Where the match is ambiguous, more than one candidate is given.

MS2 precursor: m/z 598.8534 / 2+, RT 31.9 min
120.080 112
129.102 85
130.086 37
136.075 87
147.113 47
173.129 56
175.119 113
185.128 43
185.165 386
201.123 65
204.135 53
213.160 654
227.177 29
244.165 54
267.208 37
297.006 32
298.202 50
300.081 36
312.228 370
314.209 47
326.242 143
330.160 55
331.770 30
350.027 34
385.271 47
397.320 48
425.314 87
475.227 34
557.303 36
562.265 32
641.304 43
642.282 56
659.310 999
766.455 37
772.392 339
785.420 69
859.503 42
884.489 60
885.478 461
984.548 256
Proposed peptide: VLVIIPSNGER (prob. 99%)
Modifications: none | Monoisotopic mass: 1195.6925 Da | Bonds covered: 6 of 10 | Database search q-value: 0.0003 | Measured neutral mass: 1195.692 Da
Marked peaks:
y1 +R 175.12
y4 +NGE 475.23
y6 +PS 659.31
y6++ 330.16
y7 +I 772.39
y8 +I 885.48
y9 +V 984.55
b2 +VL 213.16
b3 +V 312.23
b4 +I 425.31
y6-H2O 641.30
y6-NH3 642.28
a2 185.17
a4 397.32
int. II 227.18
int. LVI 326.24

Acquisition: Digestion enzyme: trypsin. Fragment spectra were generated by HCD and measured on Q Exactive HF.